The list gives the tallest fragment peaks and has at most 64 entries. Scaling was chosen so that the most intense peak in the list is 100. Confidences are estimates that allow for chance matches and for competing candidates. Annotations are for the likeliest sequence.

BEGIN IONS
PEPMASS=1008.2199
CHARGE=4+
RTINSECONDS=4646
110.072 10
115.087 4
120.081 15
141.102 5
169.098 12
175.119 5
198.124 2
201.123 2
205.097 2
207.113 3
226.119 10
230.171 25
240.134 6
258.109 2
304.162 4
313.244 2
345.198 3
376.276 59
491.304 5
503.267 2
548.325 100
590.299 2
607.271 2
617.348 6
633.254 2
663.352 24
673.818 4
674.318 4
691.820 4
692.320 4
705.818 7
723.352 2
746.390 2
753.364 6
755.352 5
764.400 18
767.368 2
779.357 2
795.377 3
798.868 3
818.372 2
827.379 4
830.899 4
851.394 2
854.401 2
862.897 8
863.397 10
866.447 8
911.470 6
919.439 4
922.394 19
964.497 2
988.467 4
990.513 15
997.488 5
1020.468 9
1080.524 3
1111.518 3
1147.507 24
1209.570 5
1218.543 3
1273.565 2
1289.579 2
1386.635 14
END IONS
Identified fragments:
175.12	y1
304.16	y2
607.27	y5
922.39	y8
1147.51	y10
1218.54	y11
1289.58	y12
1386.64	y13
345.20	b1
503.27	b3
590.30	b4
753.36	b5
866.45	b6
997.49	b7
1273.57	b9
705.82	b10²⁺
755.35	b11²⁺
798.87	b12²⁺
827.38	b13²⁺
862.90	b14²⁺
919.44	b15²⁺
1020.47	b17²⁺
1080.52	b8-CH4SO
1209.57	b9-CH4SO
818.37	b13-H2O²⁺
1111.52	b19-H2O²⁺
240.13	internal APA
258.11	internal GEA
110.07	Imm-H
120.08	Imm-F
230.17	tag ion
863.40	b14²⁺ iso1
Peptide: (+229.16)-DASSYLMM(+15.99)EHVSGALSDLSFGEAPAAPQPSMSSEER
Estimated confidence: fairly high
Alternative assignments: nothing close
Calculated mass: 4028.8281 Da
Intensity explained: 41%
Bonds covered: 22 of 35
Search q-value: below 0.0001
Protein match: Glycogenin-1 (Gyg1, Q9R062)
Location: 269-304
Precursor neutral mass: 4028.850 Da
Stretches of unproven order: A2-S3, M8-E9, S16-D17, L18-A23, P27-Q28, P29-M31, S32-E34

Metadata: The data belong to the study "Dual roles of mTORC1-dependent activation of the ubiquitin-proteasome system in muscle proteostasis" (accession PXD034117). Biological source: Mus musculus. Sample details: material: skeletal muscle. Digestion protease: trypsin. The data come from Q Exactive HF.